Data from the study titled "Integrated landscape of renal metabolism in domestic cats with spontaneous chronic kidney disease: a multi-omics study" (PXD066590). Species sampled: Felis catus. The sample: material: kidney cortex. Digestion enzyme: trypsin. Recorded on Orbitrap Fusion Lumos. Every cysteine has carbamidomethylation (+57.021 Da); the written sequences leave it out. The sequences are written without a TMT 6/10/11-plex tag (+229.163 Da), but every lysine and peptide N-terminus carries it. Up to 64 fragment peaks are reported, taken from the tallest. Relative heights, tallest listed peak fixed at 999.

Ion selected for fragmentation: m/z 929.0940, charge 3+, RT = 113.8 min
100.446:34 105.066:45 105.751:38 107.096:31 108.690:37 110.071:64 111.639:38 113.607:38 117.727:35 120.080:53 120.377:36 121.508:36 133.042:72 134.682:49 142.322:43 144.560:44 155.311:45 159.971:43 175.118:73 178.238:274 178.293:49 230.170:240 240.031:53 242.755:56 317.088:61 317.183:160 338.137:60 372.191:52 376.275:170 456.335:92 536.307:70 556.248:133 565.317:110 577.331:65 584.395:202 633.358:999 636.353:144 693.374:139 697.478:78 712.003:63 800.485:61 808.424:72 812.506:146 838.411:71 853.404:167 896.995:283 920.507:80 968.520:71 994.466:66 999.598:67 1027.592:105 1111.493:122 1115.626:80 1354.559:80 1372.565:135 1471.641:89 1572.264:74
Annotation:
120.080: imm. F
133.042: imm. C(cam)
230.170: whole tag
317.183: y3++
376.275: y1
536.307: y2
565.317: b3
633.358: y3
636.353: b4
693.374: b5
853.404: b6
920.507: y6
1111.493: b8
1354.559: b10-H2O
1372.565: b10
1471.641: b11
Best hit: TYAAGCEECTVFSCSSIPCK 99%
Modifications: only the fixed ones
Monoisotopic mass: 2784.2633 Da
Precursor error: -1.1 ppm
Explained intensity: 48%